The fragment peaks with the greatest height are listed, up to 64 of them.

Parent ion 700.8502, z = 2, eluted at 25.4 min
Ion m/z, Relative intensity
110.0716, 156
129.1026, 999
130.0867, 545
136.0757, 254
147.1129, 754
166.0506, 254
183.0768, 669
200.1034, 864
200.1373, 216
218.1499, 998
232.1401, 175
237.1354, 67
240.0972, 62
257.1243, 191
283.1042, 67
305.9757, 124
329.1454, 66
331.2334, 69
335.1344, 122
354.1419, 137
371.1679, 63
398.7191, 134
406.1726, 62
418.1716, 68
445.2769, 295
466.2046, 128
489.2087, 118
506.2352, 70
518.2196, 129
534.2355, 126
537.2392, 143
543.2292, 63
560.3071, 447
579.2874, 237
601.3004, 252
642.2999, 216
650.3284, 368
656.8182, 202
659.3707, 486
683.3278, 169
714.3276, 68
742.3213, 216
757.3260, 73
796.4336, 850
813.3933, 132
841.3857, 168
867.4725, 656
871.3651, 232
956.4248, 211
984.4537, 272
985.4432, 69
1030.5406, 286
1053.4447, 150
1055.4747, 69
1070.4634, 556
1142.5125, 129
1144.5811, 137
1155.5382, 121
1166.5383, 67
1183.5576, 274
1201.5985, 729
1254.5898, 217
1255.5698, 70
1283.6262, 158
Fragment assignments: y1 (147.11), y2 (218.15), y3 (331.23), y4 (445.28), y5 (560.31), y6 (659.37), y7 (796.43), y7(2+) (398.72), y8 (867.47), y9 (1030.54), y10 (1144.58), y11 (1201.60), y11(2+) (601.30), b2 (200.10), b3 (257.12), b4 (371.17), b5 (534.24), b7 (742.32), b8 (841.39), b9 (956.42), b10 (1070.46), b11 (1183.56), b12 (1254.59), y1-H2O (129.10), y1-NH3 (130.09), y12-NH3(2+) (656.82), b2-NH3 (183.08), b3-NH3 (240.10), b4-NH3 (354.14), b10-NH3 (1053.44), b11-NH3 (1166.54), a5 (506.24), a7 (714.33), internal-HV (237.14), internal-VDN (329.15), internal-GNY (335.13), internal-GNYA (406.17), internal-HVDN (466.20), imm. H (110.07), imm. Y (136.08)
Candidates:
  AQGNYAHVDNIAK: 0.99
Modified residues: none; Error: +1.0 ppm; Bond coverage: 11 of 12; Stretches of unproven order: A1-Q2

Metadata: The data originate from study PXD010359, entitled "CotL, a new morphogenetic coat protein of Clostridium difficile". Species of origin: Clostridioides difficile 630. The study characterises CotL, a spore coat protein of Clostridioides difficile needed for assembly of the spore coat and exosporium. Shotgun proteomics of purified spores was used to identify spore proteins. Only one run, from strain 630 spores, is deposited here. Sample conditions: strain: 630; material: spores; extract: total spore proteins, urea 8 M. Proteins were cut into peptides with trypsin. Note that the data were acquired on Q Exactive HF with HCD fragmentation.